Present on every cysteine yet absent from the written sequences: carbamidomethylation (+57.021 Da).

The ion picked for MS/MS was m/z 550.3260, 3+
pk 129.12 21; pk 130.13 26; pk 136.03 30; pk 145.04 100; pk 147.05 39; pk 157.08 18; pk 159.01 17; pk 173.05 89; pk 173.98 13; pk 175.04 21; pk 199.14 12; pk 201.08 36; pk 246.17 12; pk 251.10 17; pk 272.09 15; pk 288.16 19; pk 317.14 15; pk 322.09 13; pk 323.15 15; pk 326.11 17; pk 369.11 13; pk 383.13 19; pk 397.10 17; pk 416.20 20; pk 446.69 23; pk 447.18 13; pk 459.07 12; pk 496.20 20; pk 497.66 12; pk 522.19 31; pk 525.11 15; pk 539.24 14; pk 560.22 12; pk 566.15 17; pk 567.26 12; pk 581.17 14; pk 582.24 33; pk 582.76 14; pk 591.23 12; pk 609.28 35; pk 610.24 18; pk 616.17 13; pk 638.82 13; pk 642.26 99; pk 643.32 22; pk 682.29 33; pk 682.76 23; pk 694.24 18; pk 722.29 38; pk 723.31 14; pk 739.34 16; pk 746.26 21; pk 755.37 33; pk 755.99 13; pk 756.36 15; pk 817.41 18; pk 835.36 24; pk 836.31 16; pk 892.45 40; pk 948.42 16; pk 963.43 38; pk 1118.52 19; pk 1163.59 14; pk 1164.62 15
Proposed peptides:
  TAISLSLAHLPEVAVK (0.99)
Calculated mass: 1647.9560 Da
Matched intensity: 46%
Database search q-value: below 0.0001
From protein: FIST C-domain domain-containing protein (Tery_3390, Q10Z33)
Position in protein: 87-102
Observed mass: 1647.956 Da
Order taken from the database: T1-A2, P11-E12
Matched peaks: 145.04: a2, 147.05: y1, 159.01: y3^2, 173.05: b2, 246.17: y2, 317.14: y3, 322.09: y9^3 or y6^2, 416.20: y4, 446.69: y8^2, 539.24: y10^2, 582.24: y11^2, 638.82: y12^2, 642.26: y6, 643.32: y6+i, 682.29: y13^2, 739.34: b8-H2O or y14^2, 755.37: y7, 892.45: y8, 963.43: y9, 1163.59: y11

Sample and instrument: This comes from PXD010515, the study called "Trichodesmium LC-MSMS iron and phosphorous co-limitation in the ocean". The analysed material came from Trichodesmium erythraeum IMS101. Recorded for this sample: strain: IMS101. The proteins underwent trypsin digestion. Instrument = Orbitrap Fusion. MS2 resolution: low (0.5 m/z tolerance).